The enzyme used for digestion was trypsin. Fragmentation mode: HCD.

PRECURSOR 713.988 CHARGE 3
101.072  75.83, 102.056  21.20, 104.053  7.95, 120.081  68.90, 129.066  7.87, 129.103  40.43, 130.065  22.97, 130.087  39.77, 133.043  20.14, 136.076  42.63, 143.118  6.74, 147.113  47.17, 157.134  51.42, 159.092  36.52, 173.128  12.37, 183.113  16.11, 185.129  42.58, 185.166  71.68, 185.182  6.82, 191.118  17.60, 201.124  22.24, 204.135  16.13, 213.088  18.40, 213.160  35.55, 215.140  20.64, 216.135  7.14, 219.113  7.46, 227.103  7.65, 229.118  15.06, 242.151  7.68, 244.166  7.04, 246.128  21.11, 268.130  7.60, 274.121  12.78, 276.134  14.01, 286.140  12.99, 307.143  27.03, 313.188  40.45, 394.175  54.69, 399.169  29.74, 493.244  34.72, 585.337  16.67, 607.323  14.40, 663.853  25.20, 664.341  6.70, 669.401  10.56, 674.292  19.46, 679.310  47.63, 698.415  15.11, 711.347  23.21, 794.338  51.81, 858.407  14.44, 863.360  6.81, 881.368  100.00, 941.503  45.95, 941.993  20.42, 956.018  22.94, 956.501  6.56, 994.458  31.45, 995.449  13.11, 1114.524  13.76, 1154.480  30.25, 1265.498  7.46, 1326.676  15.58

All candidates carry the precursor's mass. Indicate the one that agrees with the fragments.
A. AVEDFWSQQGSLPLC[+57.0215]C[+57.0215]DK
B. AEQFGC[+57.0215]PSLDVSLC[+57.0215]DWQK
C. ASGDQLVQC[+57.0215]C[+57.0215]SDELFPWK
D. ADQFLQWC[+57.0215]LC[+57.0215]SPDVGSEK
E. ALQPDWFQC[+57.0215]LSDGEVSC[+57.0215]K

E, which is ALQPDWFQC[+57.0215]LSDGEVSC[+57.0215]K. Number of matched b and y ions: 1 for A, 1 for B, 1 for C, 1 for D and 13 for E.

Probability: 99%
Peak assignments: y1 at 147.11, y2 at 307.14, y3 at 394.18, y4 at 493.24, y6 at 679.31, y7 at 794.34, y8 at 881.37, y9 at 994.46, y10 at 1154.48, b2 at 185.13, b3 at 313.19, b6 at 711.35, b7 at 858.41, y1-H2O at 129.10, y1-NH3 at 130.09, y8-H2O at 863.36, a2 at 157.13, LS-CO internal at 173.13, LS-H2O internal at 183.11, LS internal at 201.12, PD internal at 213.09, EV internal at 229.12, LQ internal at 242.15, C[+57.0215]L-CO internal at 246.13, GEV-H2O internal at 268.13, C[+57.0215]L internal at 274.12, FQ internal at 276.13, GEV internal at 286.14, PDW internal at 399.17, PDWFQ internal at 674.29, Q immonium at 101.07, E immonium at 102.06, F immonium at 120.08, C(cam) immonium at 133.04, W immonium at 159.09